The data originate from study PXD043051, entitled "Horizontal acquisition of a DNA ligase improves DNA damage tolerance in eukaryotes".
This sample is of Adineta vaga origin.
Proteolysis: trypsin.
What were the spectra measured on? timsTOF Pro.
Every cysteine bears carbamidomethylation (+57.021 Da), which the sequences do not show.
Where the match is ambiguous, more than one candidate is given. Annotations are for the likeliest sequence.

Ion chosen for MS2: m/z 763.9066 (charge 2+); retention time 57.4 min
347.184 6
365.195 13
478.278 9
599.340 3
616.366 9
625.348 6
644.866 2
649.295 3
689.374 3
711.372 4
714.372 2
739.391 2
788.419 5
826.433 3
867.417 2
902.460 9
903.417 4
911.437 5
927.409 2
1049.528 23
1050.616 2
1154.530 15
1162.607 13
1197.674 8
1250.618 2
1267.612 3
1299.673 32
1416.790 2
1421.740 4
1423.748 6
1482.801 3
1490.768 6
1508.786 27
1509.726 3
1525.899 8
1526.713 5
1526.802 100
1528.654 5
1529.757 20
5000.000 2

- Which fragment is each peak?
  616.366 y5+; 788.419 y7+; 902.460 y8+; 1049.528 y9+; 1162.607 y10+; 1299.673 y11+; 365.195 b3+; 478.278 b4+; 625.348 b5+; 739.391 b6+; 911.437 b8+; 1154.530 b10+; 1267.612 b11+; 599.340 y5-NH3+; 714.372 y6-NH3+; 347.184 b3-H2O+; 1526.802 parent+

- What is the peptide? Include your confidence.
  NLHLFNGDQDLLK 0.99

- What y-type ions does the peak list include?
  y5, y7, y8, y9, y10 and y11.

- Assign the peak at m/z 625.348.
  The peak at m/z 625.348 is assigned to b5+, which represents the first 5 residues (NLHLF), charge 1+.

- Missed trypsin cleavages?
  Missed cleavages: none.